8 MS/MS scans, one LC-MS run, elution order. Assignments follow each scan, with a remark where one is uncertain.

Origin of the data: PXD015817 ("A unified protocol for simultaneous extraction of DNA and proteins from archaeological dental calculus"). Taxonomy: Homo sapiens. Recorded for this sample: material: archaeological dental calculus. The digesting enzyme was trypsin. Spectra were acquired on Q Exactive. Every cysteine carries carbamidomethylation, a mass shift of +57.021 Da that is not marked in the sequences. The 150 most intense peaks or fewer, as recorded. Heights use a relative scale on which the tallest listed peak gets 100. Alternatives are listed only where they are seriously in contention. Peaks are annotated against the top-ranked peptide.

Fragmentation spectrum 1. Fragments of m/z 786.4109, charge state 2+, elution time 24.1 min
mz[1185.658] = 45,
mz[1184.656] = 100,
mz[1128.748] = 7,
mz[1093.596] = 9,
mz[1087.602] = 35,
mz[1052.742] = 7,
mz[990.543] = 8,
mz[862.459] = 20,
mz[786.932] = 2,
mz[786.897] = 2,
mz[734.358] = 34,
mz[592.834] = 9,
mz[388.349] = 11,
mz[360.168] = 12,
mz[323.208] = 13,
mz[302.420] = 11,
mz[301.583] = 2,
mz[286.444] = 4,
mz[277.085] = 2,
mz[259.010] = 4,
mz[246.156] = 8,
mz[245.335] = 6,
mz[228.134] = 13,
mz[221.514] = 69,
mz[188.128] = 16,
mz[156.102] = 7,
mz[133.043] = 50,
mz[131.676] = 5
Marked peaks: 133.043 [imm. C(cam)]; 228.134 [b(3)]; 323.208 [internal PPK]; 592.834 [y(10)++]; 734.358 [y(6)]; 862.459 [y(7)]; 990.543 [y(8)]; 1087.602 [y(9)]; 1184.656 [y(10)]; 1185.658 [y(10) 13C]
Peptide candidates:
1. AGVCPPKKSAQCLR 0.90
Modifications: only the fixed ones
Theoretical neutral mass: 1570.8072 Da
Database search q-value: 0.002
Order taken from the database: A1-V3, S9-R14

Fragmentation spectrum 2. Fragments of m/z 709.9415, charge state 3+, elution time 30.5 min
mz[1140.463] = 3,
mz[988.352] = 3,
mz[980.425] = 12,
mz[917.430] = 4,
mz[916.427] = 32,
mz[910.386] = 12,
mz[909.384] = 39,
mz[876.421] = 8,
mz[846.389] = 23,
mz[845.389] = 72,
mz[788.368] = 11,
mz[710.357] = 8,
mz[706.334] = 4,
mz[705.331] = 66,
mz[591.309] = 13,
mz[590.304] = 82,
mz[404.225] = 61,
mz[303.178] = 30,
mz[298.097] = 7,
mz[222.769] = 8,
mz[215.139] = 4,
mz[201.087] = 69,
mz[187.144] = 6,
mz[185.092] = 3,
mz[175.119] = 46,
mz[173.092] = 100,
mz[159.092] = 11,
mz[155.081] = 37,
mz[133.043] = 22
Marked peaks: 133.043 [imm. C(cam)]; 159.092 [imm. W]; 173.092 [a(2)]; 175.119 [y(1)]; 201.087 [b(2)]; 298.097 [internal CH]; 303.178 [y(3)]; 404.225 [y(4)]; 590.304 [y(5)]; 591.309 [y(5) 13C]; 705.331 [y(6)]; 706.334 [y(6) 13C]; 788.368 [y(7)-CH4SO]; 845.389 [y(8)-CH4SO]; 846.389 [y(8)-CH4SO 13C]; 909.384 [y(8)]; 910.386 [y(8) 13C]; 916.427 [y(9)-CH4SO]; 917.430 [y(9)-CH4SO 13C]; 980.425 [y(9)]; 988.352 [b(8)]; 1140.463 [y(10)]
Peptide candidates:
1. AETTCHCQCAGM(ox)DWTGAR 0.99
Modifications: oxidation on M12
Theoretical neutral mass: 2126.8027 Da
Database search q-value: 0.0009
Order taken from the database: A1-E2, T3-Q8, G11-M12, G16-A17

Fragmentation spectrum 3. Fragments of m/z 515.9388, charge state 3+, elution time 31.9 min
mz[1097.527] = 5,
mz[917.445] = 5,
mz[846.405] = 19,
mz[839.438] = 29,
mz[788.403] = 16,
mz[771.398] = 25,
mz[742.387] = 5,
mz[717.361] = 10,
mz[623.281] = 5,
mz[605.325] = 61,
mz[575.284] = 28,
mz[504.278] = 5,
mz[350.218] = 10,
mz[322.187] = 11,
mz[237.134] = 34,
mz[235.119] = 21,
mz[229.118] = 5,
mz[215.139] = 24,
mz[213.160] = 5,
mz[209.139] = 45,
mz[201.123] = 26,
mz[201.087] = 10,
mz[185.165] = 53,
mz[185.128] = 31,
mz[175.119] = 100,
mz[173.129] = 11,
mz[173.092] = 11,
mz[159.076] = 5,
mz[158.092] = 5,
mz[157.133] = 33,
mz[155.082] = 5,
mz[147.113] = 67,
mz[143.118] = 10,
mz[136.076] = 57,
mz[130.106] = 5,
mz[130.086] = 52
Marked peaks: 158.092 [y(1)-NH3]; 175.119 [y(1)]; 185.165 [a(2)]; 213.160 [b(2)]; 350.218 [b(3)]; 504.278 [y(4)]; 605.325 [y(5)]; 742.387 [y(6)]; 839.438 [y(7)]; 1097.527 [y(9)]
Peptide candidates:
1. LVHVEEPHTETVR 0.99
Modifications: none
Theoretical neutral mass: 1544.7947 Da
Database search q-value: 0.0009
Order taken from the database: L1-V2, E10-V12

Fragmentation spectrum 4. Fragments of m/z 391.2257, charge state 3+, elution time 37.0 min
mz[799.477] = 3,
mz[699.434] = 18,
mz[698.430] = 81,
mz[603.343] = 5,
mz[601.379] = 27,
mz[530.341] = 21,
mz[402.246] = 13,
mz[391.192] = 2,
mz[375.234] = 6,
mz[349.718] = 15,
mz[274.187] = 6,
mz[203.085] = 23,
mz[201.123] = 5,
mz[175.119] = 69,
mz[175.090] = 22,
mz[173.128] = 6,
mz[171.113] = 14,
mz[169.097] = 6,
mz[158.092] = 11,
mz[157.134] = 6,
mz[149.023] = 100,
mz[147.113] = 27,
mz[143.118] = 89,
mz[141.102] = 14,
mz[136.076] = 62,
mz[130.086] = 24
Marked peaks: 141.102 [internal PA-CO]; 143.118 [a(2)]; 158.092 [y(1)-NH3]; 169.097 [internal PA]; 171.113 [b(2)]; 175.090 [internal MA-CO]; 175.119 [y(1)]; 203.085 [internal MA]; 349.718 [y(6)++]; 402.246 [y(3)]; 530.341 [y(4)]; 601.379 [y(5)]; 698.430 [y(6)]; 699.434 [y(6) 13C]; 799.477 [y(7)]
Peptide candidates:
1. GLMATPAKLNR 0.99
Modifications: none
Theoretical neutral mass: 1170.6543 Da
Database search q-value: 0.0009
Order taken from the database: G1-L2, M3-A4, L9-N10

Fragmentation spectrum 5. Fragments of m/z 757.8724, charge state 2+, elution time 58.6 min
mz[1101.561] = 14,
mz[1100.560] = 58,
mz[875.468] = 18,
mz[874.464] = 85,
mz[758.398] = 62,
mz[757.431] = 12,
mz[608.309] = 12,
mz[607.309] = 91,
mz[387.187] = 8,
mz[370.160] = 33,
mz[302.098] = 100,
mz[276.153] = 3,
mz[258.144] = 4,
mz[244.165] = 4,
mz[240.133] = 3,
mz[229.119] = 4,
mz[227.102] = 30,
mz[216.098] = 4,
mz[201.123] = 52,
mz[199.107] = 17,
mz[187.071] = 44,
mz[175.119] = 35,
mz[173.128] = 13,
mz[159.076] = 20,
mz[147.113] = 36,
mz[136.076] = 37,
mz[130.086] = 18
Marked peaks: -
Peptide candidates: unassigned

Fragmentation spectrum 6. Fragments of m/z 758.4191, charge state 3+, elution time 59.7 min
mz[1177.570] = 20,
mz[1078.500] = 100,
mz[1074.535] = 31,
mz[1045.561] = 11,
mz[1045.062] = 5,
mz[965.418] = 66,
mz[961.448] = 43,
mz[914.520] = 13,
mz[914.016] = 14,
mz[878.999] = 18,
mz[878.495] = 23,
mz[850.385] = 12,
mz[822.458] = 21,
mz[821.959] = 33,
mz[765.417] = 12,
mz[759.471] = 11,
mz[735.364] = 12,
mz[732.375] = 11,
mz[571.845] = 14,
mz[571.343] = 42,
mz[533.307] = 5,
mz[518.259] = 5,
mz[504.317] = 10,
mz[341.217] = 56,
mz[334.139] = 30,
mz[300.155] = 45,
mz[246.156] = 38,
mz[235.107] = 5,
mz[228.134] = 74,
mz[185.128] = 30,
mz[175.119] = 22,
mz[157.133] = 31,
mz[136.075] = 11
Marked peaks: 157.133 [a(2)]; 175.119 [y(1)]; 185.128 [b(2)]; 246.156 [y(2)]; 300.155 [b(3)]; 334.139 [internal ADF]; 518.259 [b(5)]; 571.343 [y(10)++]; 571.845 [y(10)++ 13C]; 765.417 [y(13)++]; 821.959 [y(14)++]; 822.458 [y(14)++ 13C]; 878.495 [y(15)++]; 878.999 [y(15)++ 13C]; 914.016 [y(16)++]; 914.520 [y(16)++ 13C]; 1045.062 [y(18)++]; 1045.561 [y(18)++ 13C]
Peptide candidates:
1. LADFALLCLDGKRKPVTEAR 0.90
Modifications: only the fixed ones
Theoretical neutral mass: 2272.2362 Da
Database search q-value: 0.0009
Order taken from the database: L1-A2, C8-D10, G11-E18

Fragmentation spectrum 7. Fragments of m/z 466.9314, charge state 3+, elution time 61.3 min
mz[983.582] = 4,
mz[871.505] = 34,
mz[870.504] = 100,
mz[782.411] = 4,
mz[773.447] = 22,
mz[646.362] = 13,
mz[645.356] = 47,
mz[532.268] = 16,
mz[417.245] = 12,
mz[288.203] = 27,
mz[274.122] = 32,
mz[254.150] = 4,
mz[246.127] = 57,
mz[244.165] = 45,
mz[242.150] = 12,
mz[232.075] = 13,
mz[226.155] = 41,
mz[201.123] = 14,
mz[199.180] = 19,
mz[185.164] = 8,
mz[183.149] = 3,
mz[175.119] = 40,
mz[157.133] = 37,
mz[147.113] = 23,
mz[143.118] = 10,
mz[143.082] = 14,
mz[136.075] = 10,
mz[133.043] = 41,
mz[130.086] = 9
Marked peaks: 133.043 [imm. C(cam)]; 143.082 [b(2)]; 175.119 [y(1)]; 226.155 [internal PK]; 232.075 [internal AC]; 246.127 [internal CL-CO]; 274.122 [internal CL]; 288.203 [y(2)]; 417.245 [y(3)]; 532.268 [y(4)]; 645.356 [y(5)]; 646.362 [y(5) 13C]; 773.447 [y(6)]; 870.504 [y(7)]; 871.505 [y(7) 13C]; 983.582 [y(8)]
Peptide candidates:
1. AACLLPKLDELR 0.99
Modifications: only the fixed ones
Theoretical neutral mass: 1397.7701 Da
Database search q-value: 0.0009
Order taken from the database: C3-L4

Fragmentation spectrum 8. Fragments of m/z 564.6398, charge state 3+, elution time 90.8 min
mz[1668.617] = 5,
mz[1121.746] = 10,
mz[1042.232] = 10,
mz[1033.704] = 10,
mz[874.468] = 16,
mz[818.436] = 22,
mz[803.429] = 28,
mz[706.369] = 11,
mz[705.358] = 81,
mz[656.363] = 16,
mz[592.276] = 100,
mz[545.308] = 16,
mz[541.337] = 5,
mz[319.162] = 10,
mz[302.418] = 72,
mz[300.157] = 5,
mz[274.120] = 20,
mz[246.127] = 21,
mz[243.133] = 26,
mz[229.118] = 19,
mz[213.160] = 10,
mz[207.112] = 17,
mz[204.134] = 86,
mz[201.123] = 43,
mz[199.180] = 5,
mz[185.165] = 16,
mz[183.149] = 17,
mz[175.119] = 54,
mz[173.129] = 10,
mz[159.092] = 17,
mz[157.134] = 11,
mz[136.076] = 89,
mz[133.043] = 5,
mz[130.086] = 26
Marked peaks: 130.086 [y(1)-NH3]; 133.043 [imm. C(cam)]; 201.123 [a(2)]; 204.134 [y(2)]; 229.118 [b(2)]; 246.127 [internal LC-CO]; 274.120 [internal LC]; 300.157 [internal LAD]; 319.162 [y(3)]; 541.337 [b(5)]; 592.276 [y(5)]; 656.363 [b(6)]; 705.358 [y(6)]; 803.429 [b(7)]; 818.436 [y(7)]; 874.468 [b(8)]
Peptide candidates:
1. DLKLADFALLCLDGK 0.99
Modifications: only the fixed ones
Theoretical neutral mass: 1690.8964 Da
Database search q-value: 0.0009
Order taken from the database: D1-L2, K3-A5, C11-L12, G14-K15